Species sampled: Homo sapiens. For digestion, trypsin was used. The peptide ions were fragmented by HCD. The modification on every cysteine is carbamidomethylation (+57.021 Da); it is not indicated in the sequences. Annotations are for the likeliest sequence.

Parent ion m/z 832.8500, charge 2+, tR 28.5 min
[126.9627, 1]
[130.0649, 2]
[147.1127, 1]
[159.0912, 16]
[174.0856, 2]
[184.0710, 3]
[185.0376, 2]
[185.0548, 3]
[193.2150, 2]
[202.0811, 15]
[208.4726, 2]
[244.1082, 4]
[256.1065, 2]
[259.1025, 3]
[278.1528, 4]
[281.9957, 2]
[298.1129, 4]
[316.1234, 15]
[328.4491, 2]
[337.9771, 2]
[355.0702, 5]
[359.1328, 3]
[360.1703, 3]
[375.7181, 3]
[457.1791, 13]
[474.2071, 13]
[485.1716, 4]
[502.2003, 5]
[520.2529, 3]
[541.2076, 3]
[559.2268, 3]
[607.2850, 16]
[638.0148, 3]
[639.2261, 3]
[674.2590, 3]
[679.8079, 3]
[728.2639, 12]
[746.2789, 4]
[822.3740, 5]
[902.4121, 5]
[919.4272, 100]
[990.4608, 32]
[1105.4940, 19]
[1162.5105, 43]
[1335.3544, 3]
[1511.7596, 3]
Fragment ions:
  147.1127 y1 +K
  278.1528 y2 +M
  520.2529 y4 +NQ
  607.2850 y5 +S
  822.3740 y7 +SQ
  919.4272 y8 +P
  990.4608 y9 +A
  1105.4940 y10 +D
  1162.5105 y11 +G
  202.0811 b2 +NS
  259.1025 b3 +G
  316.1234 b4 +G
  502.2003 b5 +W
  559.2268 b6 +G
  674.2590 b7 +D
  902.4121 y8-NH3
  184.0710 b2-H2O
  185.0548 b2-NH3
  298.1129 b4-H2O
  485.1716 b5-NH3
  541.2076 b6-H2O
  728.2639 b8-NH3
  174.0856 a2
  474.2071 a5
  244.1082 internal GW
  359.1328 internal WGD
  159.0912 Imm-W
Best hit: NSGGWGDAPSQSNQMK with an M+1 precursor [0.90]
Explained intensity: 85% | Protein match: Trinucleotide repeat-containing gene 6B protein (TNRC6B, Q9UPQ9) | Position in protein: 662-677 | Taxon: Homo sapiens